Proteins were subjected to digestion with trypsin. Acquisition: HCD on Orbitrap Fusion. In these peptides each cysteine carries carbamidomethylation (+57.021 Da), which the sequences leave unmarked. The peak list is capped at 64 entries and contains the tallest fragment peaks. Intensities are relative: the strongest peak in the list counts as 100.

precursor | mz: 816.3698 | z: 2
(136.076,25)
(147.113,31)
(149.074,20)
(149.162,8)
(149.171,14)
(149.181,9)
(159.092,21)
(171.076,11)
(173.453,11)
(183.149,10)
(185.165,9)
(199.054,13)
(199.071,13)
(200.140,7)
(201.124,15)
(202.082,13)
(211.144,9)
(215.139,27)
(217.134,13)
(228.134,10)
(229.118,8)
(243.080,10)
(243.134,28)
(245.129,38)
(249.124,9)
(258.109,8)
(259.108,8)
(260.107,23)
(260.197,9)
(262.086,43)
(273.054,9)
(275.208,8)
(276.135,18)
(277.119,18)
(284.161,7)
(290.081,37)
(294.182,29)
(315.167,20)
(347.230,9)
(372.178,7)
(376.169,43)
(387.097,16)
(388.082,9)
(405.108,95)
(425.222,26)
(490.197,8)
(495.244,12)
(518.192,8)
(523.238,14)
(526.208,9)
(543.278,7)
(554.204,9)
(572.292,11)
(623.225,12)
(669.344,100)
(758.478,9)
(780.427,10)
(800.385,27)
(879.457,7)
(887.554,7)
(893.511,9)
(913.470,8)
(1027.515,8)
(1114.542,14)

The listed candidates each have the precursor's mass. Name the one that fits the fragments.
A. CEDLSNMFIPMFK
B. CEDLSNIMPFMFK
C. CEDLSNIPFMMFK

B, namely CEDLSNIMPFMFK.

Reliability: 0.99
Fragment annotation: [(669.344, "y5"), (405.108, "b3"), (262.086, "a2"), (376.169, "internal MPF"), (245.129, "internal PF"), (290.081, "b2"), (147.113, "y1"), (294.182, "y2"), (800.385, "y6"), (425.222, "y3"), (315.167, "internal LSN"), (387.097, "b3-H2O"), (201.124, "internal LS"), (1114.542, "y9"), (523.238, "internal PFMF"), (217.134, "internal PF-CO"), (202.082, "internal SN"), (572.292, "y4"), (228.134, "internal NI"), (229.118, "internal DL"), (913.470, "y7"), (518.192, "b4"), (490.197, "a4"), (1027.515, "y8"), (200.140, "internal NI-CO")]